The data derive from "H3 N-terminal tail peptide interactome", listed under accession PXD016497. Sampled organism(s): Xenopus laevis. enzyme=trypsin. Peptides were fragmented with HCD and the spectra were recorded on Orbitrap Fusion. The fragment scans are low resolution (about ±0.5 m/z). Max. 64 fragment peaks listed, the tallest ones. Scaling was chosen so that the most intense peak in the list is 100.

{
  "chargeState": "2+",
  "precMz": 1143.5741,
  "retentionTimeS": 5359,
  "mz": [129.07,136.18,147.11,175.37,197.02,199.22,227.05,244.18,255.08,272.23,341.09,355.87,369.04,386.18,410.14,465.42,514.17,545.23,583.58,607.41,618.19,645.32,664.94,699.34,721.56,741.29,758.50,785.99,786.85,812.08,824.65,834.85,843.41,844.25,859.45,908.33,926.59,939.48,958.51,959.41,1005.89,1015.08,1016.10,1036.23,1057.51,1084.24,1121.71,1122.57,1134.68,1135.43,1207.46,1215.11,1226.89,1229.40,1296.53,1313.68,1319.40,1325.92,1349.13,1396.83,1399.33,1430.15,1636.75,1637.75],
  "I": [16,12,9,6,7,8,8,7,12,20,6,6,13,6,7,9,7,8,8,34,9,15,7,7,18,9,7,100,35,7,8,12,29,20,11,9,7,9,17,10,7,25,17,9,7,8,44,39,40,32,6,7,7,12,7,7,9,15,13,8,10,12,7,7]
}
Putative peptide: AGELTEDEVERVVTIMQNPR
Match probability: 99%
PTMs: none
Chemical formula: C95H160N28O35S
Monoisotopic mass: 2285.1322 Da
Precursor mass error: +0.7 ppm
Matched intensity: 48%
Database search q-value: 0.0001
Protein: Small ribosomal subunit protein uS13 (rps18.L, Q6NTT2)
Protein's organism: Xenopus laevis
Measured neutral mass: 2285.134 Da
Order not shown by the fragments: A1-G2, L4-T5, V9-E10, P19-R20
Peak labels:
272.23,y2
386.18,y3
514.17,y4
645.32,y5
758.50,y6
859.45,y7
958.51,y8
1057.51,y9
607.41,y10 2+
721.56,y12 2+
785.99,y13 2+
843.41,y14 2+
908.33,y15 2+
1015.08,y17 2+
129.07,b2
664.94,b12 2+
255.08,y2-NH3
741.29,y6-NH3
699.34,b7-NH3
1134.68,precursor-H2O 2+
1135.43,precursor-NH3 2+
959.41,y8 iso1